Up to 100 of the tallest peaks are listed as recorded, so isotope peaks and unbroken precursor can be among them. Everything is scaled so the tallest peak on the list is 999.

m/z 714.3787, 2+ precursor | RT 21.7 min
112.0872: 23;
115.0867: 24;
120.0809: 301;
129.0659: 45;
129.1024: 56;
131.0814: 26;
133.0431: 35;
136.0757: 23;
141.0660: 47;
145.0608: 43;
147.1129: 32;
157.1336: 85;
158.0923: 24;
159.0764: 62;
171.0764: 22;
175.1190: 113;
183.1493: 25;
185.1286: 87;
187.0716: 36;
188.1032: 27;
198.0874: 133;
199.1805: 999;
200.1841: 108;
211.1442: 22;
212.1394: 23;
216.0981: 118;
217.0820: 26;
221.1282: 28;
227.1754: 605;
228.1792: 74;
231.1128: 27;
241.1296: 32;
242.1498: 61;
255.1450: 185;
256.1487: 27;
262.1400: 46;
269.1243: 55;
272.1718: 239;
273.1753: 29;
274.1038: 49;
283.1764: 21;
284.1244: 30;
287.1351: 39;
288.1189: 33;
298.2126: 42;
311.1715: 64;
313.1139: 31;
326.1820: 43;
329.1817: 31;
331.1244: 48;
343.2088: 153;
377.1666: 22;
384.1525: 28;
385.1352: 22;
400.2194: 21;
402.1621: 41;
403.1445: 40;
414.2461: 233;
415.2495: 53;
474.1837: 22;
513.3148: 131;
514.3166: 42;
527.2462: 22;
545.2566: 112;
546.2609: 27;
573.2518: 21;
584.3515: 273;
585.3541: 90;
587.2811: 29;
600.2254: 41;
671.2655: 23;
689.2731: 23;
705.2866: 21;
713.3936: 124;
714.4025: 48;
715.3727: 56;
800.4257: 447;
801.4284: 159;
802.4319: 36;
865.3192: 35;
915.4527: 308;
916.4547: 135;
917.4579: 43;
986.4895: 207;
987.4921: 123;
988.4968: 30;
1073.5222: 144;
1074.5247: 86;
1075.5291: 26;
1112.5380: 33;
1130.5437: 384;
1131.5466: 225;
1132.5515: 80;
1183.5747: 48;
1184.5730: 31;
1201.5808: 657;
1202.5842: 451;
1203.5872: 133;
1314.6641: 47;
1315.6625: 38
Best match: ILAGSADSEAVAAPR
Assignment confidence: confident, 99%
Formula: C60H102N18O22
Calculated monoisotopic mass: 1426.7416 Da
Precursor error: +0.9 ppm
Share of listed intensity explained: 78%
Backbone bonds with an ion: 12 of 14
Species: Equus caballus
Precursor neutral mass: 1426.743 Da
Peak annotations:
199.18 → a2
1201.58 → y13
227.18 → b2
1202.58 → y13 M+1
800.43 → y8
1130.54 → y12
584.35 → y6
272.17 → y2
414.25 → y4
1131.55 → y12 M+1
986.49 → y10
255.15 → y2-NH3
801.43 → y8 M+1
343.21 → y3
1073.52 → y11
198.09 → int AGS-H2O
1203.59 → y13 M+2
513.31 → y5
987.49 → y10 M+1
216.10 → int AGS
175.12 → y1
200.18 → a2 M+1
585.35 → y6 M+1
185.13 → int LA
1074.52 → y11 M+1
157.13 → int LA-CO
1132.55 → y12 M+2
228.18 → b2 M+1
159.08 → int SA
242.15 → int LAG
415.25 → y4 M+1
274.10 → int SAD
1183.57 → y13-H2O
331.12 → int GSAD
141.07 → int SA-H2O
1314.66 → y14
129.07 → int AG
326.18 → y3-NH3
145.06 → int GS
298.21 → b3
514.32 → y5 M+1
403.14 → int ADSE
287.14 → int AGSA
1315.66 → y14 M+1
802.43 → y8 M+2
288.12 → int SEA
1112.54 → y12-H2O
329.18 → int LAGS
1184.57 → y13-H2O M+1
988.50 → y10 M+2
273.18 → y2 M+1
256.15 → y2-NH3 M+1
217.08 → int SE
131.08 → int SA-CO
1075.53 → y11 M+2
158.09 → y1-NH3
112.09 → imm. R-NH3
Looks chimeric with: ADFTEC[Carbamidomethyl]C[Carbamidomethyl]PADDK/2 at m/z 714.77, with y1 147.11, b2 187.07, y2 262.14, y3 377.17, y5 545.26, y6 705.29, y7 865.32

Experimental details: organism=Equus caballus. Experimental condition: material: synovial fluid; extract: ProteoMiner depleted. Enzyme: trypsin. Spectra were acquired on Q Exactive.